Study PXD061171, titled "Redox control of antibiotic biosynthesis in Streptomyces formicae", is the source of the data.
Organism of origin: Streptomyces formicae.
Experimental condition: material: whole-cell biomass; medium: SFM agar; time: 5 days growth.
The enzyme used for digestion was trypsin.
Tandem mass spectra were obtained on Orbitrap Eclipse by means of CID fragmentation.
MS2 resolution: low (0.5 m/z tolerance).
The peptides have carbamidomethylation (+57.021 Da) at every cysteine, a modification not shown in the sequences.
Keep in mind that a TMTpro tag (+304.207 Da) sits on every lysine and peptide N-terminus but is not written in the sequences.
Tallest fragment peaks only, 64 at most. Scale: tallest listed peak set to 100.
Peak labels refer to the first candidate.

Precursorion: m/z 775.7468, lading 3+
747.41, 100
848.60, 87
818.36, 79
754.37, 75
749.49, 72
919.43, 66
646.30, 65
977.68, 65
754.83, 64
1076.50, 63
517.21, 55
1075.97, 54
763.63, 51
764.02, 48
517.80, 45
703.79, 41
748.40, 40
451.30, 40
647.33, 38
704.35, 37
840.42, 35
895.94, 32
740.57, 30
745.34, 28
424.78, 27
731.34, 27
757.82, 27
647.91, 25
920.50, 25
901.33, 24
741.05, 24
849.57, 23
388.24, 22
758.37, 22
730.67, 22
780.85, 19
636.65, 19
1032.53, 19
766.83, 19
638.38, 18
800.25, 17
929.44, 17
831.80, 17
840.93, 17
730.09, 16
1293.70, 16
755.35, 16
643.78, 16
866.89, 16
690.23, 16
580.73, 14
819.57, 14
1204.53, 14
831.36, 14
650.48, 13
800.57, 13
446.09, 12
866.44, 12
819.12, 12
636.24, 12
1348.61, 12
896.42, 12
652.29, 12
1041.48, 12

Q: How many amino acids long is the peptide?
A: The peptide is 19 residues long.

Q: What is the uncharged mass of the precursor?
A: First m/z − 1.00728, then × 3: 2324.219 Da.

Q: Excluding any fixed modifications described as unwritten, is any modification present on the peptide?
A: No, there is none to report.

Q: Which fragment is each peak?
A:
y3 +NVR	388.24
y4 +E	517.21
y5 +E	646.30
y6 +T	747.41
y7 +A	818.36
y8 +T	919.43
y9 +L	1032.53
y11 +GD	1204.53
y13 +GS	1348.61
b4	749.49
b5 +V	848.60
b6 +E	977.68
b10	1293.70
b11^2+ +L	703.79
b12^2+ +T	754.37
b14^2+ +AT	840.42
b18^2+	1076.50
b15-H2O^2+	895.94
y6 isotope	748.40
b5 isotope	849.57
y8 isotope	920.50

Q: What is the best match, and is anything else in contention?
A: FALLVEGSGDLTATEENVR, almost certain, 99%

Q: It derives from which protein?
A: Putative alkanal monooxygenase (Luciferase) (KY5_5507c, A0A291QGF1), residues 315 to 333.